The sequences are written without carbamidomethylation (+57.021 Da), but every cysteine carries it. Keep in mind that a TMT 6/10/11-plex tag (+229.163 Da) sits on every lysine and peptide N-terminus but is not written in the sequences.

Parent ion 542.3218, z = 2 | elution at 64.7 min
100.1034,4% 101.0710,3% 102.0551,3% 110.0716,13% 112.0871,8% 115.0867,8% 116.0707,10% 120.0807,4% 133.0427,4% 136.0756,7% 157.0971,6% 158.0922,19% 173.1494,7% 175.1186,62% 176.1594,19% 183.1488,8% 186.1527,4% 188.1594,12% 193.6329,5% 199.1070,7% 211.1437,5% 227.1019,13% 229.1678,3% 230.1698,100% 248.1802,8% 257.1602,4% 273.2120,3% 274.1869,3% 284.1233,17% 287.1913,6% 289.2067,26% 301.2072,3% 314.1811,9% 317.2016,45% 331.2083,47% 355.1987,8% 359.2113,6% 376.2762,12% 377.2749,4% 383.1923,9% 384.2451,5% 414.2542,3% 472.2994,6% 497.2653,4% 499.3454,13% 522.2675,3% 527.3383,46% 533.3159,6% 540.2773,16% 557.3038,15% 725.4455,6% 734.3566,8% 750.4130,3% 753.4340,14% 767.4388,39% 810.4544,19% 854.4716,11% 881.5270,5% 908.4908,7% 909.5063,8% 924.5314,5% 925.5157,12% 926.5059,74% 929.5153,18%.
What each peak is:
mz,ion
175.12,y1+
274.19,y2+
331.21,y3+
557.30,y5+
767.44,y7+
317.20,b1+
414.25,b2+
527.34,b3+
753.43,b5+
810.45,b6+
158.09,y1-NH3+
257.16,y2-NH3+
314.18,y3-NH3+
540.28,y5-NH3+
750.41,y7-NH3+
289.21,a1+
499.35,a3+
533.32,prec-H2O++
157.10,internal GV
183.15,internal PL-CO
199.11,internal PE-CO
211.14,internal PL
227.10,internal PE
284.12,internal PEG
383.19,internal PEGV
102.06,imm(E)
112.09,imm(R-NH3)
230.17,tag ion
Ranking: {"SPLPEGVR": "99%"}
Molecular formula: C45[13C]4H83N12[15N]O14; Calculated monoisotopic mass: 1082.6287 Da; Precursor error: +0.3 ppm; Bond coverage: 6 of 7; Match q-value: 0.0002; Protein's organism: Equus caballus

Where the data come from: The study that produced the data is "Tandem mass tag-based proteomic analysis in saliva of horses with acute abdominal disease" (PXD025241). Taxon: Equus caballus. Sample details: material: saliva; mixed conditions: acute abdominal disease and healthy horses with pooled internal standard. Protease: trypsin. The spectra were recorded on Q Exactive Plus.